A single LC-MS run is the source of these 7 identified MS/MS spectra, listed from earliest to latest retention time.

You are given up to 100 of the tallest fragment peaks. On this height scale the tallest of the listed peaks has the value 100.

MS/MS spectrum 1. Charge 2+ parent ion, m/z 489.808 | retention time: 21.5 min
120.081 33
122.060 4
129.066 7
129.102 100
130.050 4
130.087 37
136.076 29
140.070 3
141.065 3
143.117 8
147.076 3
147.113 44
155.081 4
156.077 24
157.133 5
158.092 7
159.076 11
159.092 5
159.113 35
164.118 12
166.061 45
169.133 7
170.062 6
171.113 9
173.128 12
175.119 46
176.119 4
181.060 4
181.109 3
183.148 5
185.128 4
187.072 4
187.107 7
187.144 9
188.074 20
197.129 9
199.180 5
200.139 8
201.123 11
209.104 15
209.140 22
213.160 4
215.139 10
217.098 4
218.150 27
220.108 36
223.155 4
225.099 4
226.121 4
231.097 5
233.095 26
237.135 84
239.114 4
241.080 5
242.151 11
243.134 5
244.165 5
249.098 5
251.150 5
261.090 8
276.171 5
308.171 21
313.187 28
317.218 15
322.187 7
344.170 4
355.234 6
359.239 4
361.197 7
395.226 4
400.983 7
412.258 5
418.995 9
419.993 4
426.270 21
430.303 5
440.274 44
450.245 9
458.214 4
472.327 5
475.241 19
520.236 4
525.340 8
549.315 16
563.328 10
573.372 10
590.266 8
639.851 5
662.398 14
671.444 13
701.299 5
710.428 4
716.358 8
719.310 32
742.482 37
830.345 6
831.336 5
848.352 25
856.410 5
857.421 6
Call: VHALQIVAK
Confidence: 0.99
Modified residues: none
Observed mass: 977.601 Da
Cleavage: one end was not made by the enzyme
Residues whose order the peaks leave open: L4-Q5
Peak labels: 129.102 y1-H2O; 130.087 y1-NH3; 147.113 y1; 200.139 y2-H2O; 201.123 y2-NH3; 209.140 a2; 218.150 y2; 237.135 b2; 308.171 b3; 313.187 ALQ internal; 317.218 y3; 322.187 HAL internal; 355.234 LQI internal; 412.258 QIVA internal; 426.270 ALQI internal; 430.303 y4; 440.274 y8++; 450.245 HALQ internal; 549.315 b5; 662.398 b6; 671.444 y6; 742.482 y7

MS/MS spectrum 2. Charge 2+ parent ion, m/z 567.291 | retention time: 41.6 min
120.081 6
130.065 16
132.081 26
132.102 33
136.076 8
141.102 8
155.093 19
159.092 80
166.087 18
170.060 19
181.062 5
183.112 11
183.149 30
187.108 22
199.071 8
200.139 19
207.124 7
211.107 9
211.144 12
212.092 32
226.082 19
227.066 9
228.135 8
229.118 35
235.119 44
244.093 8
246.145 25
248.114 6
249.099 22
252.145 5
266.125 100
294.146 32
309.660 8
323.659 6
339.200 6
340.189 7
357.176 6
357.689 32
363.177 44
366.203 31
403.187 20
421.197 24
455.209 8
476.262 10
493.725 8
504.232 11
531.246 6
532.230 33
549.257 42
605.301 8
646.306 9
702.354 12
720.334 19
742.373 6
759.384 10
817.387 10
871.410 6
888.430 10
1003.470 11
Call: WPHQPIENL
Confidence: 0.99
Modified residues: none
Observed mass: 1132.567 Da
Cleavage: one end was not made by the enzyme
Residues whose order the peaks leave open: W1-H3
Peak labels: 132.102 y1; 159.092 imm. W; 183.149 PI-CO internal; 207.124 PH-CO internal; 211.144 PI internal; 226.082 EN-H2O internal; 228.135 y2-H2O; 229.118 y2-NH3; 235.119 PH internal; 244.093 EN internal; 246.145 y2; 266.125 b2-H2O; 323.659 b5++; 339.200 QPI internal; 340.189 PIE internal; 357.176 y3-H2O; 363.177 PHQ internal; 403.187 b3-H2O; 421.197 b3; 476.262 HQPI internal; 531.246 b4-H2O; 532.230 b4-NH3; 549.257 b4; 646.306 b5; 702.354 PHQPIE internal; 742.373 b6-NH3; 759.384 b6; 871.410 b7-NH3; 888.430 b7

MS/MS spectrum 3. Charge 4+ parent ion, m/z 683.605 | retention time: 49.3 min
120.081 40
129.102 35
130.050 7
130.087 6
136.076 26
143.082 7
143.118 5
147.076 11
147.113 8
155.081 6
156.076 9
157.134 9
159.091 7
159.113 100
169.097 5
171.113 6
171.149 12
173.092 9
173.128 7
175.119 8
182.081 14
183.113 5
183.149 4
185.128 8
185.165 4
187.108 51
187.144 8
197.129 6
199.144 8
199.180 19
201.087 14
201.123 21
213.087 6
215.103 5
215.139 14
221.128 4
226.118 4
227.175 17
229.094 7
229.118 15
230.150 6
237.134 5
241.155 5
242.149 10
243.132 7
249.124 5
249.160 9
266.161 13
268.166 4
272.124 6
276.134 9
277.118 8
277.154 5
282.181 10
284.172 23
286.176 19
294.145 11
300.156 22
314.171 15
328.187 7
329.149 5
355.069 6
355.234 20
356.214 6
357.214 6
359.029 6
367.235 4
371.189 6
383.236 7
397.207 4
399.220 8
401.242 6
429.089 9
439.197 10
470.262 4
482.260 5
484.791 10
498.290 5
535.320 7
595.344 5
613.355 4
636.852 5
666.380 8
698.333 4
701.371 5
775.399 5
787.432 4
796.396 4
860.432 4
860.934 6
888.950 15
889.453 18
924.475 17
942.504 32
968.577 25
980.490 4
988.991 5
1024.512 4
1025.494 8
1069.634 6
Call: SVVVDLAAEAGGNFETTKPGELYVHK
Confidence: 0.99
Modified residues: none
Observed mass: 2730.391 Da
Cleavage: one end was not made by the enzyme
Residues whose order the peaks leave open: S1-V2, V4-L6, G12-F14, T16-K18, P19-Y23
Peak labels: 120.081 imm. F; 129.102 y1-H2O; 130.087 y1-NH3; 136.076 imm. Y; 147.113 y1; 159.113 a2; 169.097 b2-H2O; 187.108 b2; 229.094 GGN internal; 266.161 y2-H2O; 268.166 b3-H2O; 272.124 AAE internal; 284.172 y2; 286.176 b3; 300.156 DLA internal; 314.171 VVD internal; 328.187 VDL internal; 367.235 b4-H2O; 371.189 DLAA internal; 383.236 y3; 397.207 PGEL internal; 399.220 VDLA internal; 482.260 b5-H2O; 595.344 b6-H2O; 613.355 b6; 636.852 y11++; 666.380 b7-H2O; 701.371 y12++; 860.432 y15++; 860.934 y15++ isotope; 888.950 y16++; 889.453 y16++ isotope; 924.475 y17++; 942.504 y8; 988.991 y18++; 1024.512 y19++

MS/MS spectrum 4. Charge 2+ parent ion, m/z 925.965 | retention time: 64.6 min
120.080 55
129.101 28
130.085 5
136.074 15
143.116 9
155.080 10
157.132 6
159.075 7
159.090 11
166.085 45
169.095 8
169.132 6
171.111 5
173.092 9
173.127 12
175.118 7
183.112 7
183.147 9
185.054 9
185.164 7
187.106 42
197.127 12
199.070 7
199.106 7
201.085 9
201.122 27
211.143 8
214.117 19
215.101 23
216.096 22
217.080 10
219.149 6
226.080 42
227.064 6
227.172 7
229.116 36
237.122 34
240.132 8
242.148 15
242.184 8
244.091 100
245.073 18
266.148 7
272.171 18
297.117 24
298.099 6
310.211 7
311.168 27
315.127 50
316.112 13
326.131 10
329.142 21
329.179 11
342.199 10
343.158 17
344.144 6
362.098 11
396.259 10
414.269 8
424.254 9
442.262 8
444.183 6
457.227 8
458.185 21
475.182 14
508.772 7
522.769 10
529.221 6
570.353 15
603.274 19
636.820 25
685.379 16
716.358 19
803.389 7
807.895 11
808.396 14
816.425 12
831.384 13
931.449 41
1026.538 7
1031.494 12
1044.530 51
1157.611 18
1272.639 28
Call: AGLSLKDMDLIDVNEAF
Confidence: 0.99
Modified residues: none
Observed mass: 1849.915 Da
Cleavage: one end was not made by the enzyme
Residues whose order the peaks leave open: A1-L3, V13-E15
Peak labels: 120.080 imm. F; 166.085 y1; 237.122 y2; 242.148 b3; 297.117 NEA-H2O internal; 311.168 b4-H2O; 315.127 NEA internal; 329.142 DVN internal; 329.179 b4; 342.199 DLI internal; 343.158 VNE internal; 362.098 DMD internal; 414.269 a5; 424.254 b5-H2O; 442.262 b5; 457.227 b9-H2O++; 458.185 DVNE internal; 475.182 DMDL internal; 522.769 b10++; 570.353 b6; 636.820 b12++; 685.379 b7; 807.895 b15++; 808.396 b15++ isotope; 816.425 b8; 931.449 b9; 1044.530 b10; 1157.611 b11; 1272.639 b12

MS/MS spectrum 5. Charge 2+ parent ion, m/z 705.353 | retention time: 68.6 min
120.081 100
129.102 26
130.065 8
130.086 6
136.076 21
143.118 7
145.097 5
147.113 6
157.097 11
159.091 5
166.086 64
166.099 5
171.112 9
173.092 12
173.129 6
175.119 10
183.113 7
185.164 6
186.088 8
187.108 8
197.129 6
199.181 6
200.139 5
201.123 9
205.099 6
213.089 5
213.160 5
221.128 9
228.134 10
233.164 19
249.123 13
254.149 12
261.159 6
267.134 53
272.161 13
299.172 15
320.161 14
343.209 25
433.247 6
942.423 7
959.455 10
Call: LGTMEELANLATF
Confidence: 0.90
Modified residues: none
Observed mass: 1408.691 Da
Cleavage: one end was not made by the enzyme
Residues whose order the peaks leave open: L1-G2, M4-N9, L10-A11
Peak labels: 120.081 imm. F; 143.118 a2; 145.097 AT-CO internal; 166.086 y1; 171.112 b2; 173.092 AT internal; 186.088 AN internal; 200.139 NL-CO internal; 228.134 NL internal; 249.123 y2-H2O; 254.149 b3-H2O; 267.134 y2; 272.161 b3; 299.172 LAN internal; 320.161 y3-H2O; 433.247 y4-H2O; 942.423 b9-NH3; 959.455 b9

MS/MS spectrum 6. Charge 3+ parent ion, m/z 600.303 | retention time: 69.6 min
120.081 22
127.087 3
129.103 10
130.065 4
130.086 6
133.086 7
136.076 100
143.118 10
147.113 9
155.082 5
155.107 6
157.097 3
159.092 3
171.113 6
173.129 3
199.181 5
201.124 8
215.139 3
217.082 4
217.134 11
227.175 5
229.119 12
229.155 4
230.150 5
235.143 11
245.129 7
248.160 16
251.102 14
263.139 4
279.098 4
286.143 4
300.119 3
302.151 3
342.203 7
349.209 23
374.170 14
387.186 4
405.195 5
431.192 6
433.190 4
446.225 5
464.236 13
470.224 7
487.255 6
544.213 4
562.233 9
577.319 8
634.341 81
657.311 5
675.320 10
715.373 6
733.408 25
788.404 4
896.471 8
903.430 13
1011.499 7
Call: MGPFELLDYVGLDTTK
Confidence: 0.99
Modified residues: none
Observed mass: 1797.887 Da
Cleavage: one end was not made by the enzyme
Residues whose order the peaks leave open: M1-F4
Peak labels: 120.081 imm. F; 127.087 GP-CO internal; 129.103 y1-H2O; 130.086 y1-NH3; 136.076 imm. Y; 143.118 GL-CO internal; 147.113 y1; 155.082 GP internal; 157.097 VG internal; 171.113 GL internal; 199.181 LL-CO internal; 201.124 LD-CO internal; 217.082 DT internal; 217.134 PF-CO internal; 227.175 LL internal; 229.119 LD internal; 230.150 y2-H2O; 235.143 YV-CO internal; 245.129 PF internal; 248.160 y2; 251.102 DY-CO internal; 263.139 YV internal; 279.098 DY internal; 302.151 GPF internal; 342.203 LLD internal; 349.209 y3; 374.170 PFE internal; 387.186 GLDT internal; 405.195 a4; 431.192 GPFE internal; 433.190 b4; 446.225 y4-H2O; 464.236 y4; 487.255 PFEL internal; 562.233 b5; 577.319 y5; 634.341 y6; 657.311 b6-H2O; 675.320 b6; 733.408 y7; 788.404 b7; 896.471 y8; 903.430 b8; 1011.499 y9

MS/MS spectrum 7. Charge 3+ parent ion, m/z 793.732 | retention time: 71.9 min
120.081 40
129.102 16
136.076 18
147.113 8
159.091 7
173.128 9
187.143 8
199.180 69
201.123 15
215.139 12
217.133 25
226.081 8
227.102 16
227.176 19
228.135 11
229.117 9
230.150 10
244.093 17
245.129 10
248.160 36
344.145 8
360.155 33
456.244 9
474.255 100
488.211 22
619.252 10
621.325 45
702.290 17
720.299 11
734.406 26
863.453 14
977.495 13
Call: IIPFDQMTIDDLNEIFPETK
Confidence: 0.90
Modified residues: none
Observed mass: 2378.174 Da
Cleavage: one end was not made by the enzyme
Residues whose order the peaks leave open: P3-L12, P17-E18
Peak labels: 120.081 imm. F; 129.102 y1-H2O; 147.113 y1; 187.143 TI-CO internal; 199.180 a2; 215.139 TI internal; 217.133 PF-CO internal; 227.102 PE internal; 227.176 b2; 228.135 LN internal; 229.117 y4-NH3++; 230.150 y2-H2O; 244.093 DQ internal; 245.129 PF internal; 248.160 y2; 344.145 IDD internal; 360.155 PFD internal; 456.244 y4-H2O; 474.255 y4; 488.211 PFDQ internal; 619.252 PFDQM internal; 621.325 y5; 720.299 PFDQMT internal; 734.406 y6; 863.453 y7; 977.495 y8

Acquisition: Sampled organism(s): Mus musculus. Digestion was done with trypsin. Instrument: Q Exactive HF; fragmentation: HCD.